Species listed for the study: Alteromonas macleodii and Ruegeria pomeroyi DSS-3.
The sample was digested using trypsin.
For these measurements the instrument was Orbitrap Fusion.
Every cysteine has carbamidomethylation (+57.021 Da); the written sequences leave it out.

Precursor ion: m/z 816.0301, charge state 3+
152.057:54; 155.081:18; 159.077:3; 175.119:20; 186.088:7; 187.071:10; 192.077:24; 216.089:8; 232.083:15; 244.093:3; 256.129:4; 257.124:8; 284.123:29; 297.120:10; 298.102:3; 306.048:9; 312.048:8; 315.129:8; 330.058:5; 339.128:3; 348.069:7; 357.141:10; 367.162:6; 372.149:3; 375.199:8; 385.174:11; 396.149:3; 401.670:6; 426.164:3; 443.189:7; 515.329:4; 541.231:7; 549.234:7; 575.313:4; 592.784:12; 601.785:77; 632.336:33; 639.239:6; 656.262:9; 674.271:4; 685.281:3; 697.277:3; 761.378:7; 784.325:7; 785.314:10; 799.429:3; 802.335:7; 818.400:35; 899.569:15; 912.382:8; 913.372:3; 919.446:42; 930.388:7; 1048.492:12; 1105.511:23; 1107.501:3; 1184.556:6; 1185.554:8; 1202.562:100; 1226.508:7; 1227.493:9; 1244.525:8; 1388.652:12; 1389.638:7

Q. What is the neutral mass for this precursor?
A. That works out to 2445.068 Da: (m/z − 1.00728) × 3.

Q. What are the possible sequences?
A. QSGTGQDGAQQGEPGETGEGSLAER
Estimated probability: 99%

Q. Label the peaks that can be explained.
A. 155.081: internal-PG | 159.077: internal-GT | 175.119: y1 | 186.088: internal-GQ | 187.071: internal-GE | 244.093: internal-QD | 257.124: internal-QQ | 284.123: internal-GEP | 297.120: internal-QGE-H2O | 315.129: internal-QGE | 357.141: b4-NH3 | 372.149: internal-QDGA | 375.199: y3 | 385.174: internal-PGET | 443.189: internal-QQGE | 541.231: b6-H2O | 575.313: y5 | 592.784: y12-H2O^2 | 601.785: y12^2 | 632.336: y6 | 656.262: b7-H2O | 674.271: b7 | 761.378: y7 | 784.325: b9-H2O | 802.335: b9 | 818.400: y8 | 912.382: b10-H2O | 919.446: y9 | 930.388: b10 | 1048.492: y10 | 1105.511: y11 | 1184.556: y12-H2O | 1185.554: y12-H2O M+1 | 1202.562: y12 | 1226.508: b13-H2O | 1227.493: b13-NH3